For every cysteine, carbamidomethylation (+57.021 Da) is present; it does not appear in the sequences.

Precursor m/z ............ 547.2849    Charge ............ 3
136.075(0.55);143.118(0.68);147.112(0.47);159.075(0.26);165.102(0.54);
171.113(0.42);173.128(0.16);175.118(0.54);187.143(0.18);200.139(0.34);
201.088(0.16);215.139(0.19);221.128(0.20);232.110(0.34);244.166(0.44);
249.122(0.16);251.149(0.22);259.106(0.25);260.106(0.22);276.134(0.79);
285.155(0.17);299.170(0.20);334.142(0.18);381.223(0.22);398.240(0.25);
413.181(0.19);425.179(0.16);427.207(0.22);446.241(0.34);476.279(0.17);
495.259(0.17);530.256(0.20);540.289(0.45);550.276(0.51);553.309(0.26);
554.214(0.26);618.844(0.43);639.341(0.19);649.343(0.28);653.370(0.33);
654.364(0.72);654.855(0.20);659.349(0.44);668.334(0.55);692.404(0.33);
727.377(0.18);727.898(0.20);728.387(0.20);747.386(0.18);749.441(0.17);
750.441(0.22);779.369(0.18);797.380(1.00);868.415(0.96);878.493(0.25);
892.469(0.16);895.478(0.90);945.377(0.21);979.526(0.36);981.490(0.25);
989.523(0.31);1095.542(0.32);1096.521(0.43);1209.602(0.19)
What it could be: {"FQVAVNLAEDTAHPK": "confident"}
Theoretical neutral mass: 1638.8366 Da
Share of listed intensity explained: 34%
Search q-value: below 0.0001
Protein: E3 ubiquitin-protein ligase TRIM4 (TRIM4, Q9C037)
Position in protein: 305-319
Measured neutral mass: 1638.833 Da
Residues the ladder does not order: F1-Q2, V3-A4, T11-A12
Annotation: y1 at 147.11, y2 at 244.17, b2-NH3 at 259.11, b2 at 276.13, internal AVN at 285.16, internal QVA at 299.17, y3 at 381.22, internal QVAV at 398.24, internal DTAH at 425.18, b4 at 446.24, y5 at 553.31, b6 at 659.35, y6 at 668.33, y7-H2O at 779.37, y7 at 797.38, y8 at 868.42, y9 at 981.49, y10 at 1095.54

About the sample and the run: Sample organism: Homo sapiens. Sample details: material: retinal pigment epithelium, organelle-enriched fraction; clinical group: early AMD (Minnesota Grading System stage 2). Digestion: trypsin. Acquisition instrument: Orbitrap Fusion Lumos.